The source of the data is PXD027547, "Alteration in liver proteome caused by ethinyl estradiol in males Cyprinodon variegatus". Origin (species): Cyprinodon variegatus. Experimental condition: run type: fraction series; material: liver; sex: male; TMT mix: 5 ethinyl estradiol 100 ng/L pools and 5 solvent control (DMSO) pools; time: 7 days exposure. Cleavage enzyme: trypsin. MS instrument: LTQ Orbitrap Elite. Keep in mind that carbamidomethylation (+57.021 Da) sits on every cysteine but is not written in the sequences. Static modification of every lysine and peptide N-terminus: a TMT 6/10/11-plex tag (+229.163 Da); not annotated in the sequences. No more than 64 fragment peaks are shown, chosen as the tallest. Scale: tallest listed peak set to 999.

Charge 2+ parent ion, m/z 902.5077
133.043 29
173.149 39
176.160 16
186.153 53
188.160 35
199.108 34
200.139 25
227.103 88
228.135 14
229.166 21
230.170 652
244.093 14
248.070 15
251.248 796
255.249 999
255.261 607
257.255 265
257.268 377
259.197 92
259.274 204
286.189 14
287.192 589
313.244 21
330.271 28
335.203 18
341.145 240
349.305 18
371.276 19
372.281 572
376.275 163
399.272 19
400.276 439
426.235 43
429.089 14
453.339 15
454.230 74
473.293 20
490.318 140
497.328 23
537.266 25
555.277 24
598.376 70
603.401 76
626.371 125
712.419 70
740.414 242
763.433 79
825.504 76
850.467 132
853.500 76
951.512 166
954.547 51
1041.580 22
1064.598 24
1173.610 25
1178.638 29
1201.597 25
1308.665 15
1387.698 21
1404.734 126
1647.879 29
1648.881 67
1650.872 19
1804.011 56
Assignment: GLPENITSCLNK
Confidence: 99%
Modifications: only the fixed ones
Chemical formula: C72[13C]8H136N18[15N]2O24S
Precursor error: +2.3 ppm
Matched intensity: 53%
Cleavages seen: 11 of 11
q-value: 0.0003
Neutral mass: 1803.001 Da
Order taken from the database: none
Peaks accounted for:
- 230.170: whole tag
- 287.192: b1
- 372.281: a2
- 400.276: b2
- 740.414: b5
- 341.145: PEN internal
- 951.512: y6
- 376.275: y1
- 490.318: y2
- 850.467: y5
- 1404.734: y10
- 626.371: b4
- 259.197: a1
- 763.433: y4
- 853.500: b6
- 825.504: a6
- 603.401: y3
- 454.230: LPEN internal
- 712.419: a5
- 598.376: a4
- 1804.011: precursor
- 954.547: b7
- 1178.638: y8
- 133.043: immonium C(cam)
- 1173.610: a9
- 1201.597: b9
- 1064.598: y7
- 555.277: PENIT internal
- 497.328: b3
- 1041.580: b8
- 1387.698: y10-NH3
- 473.293: y2-NH3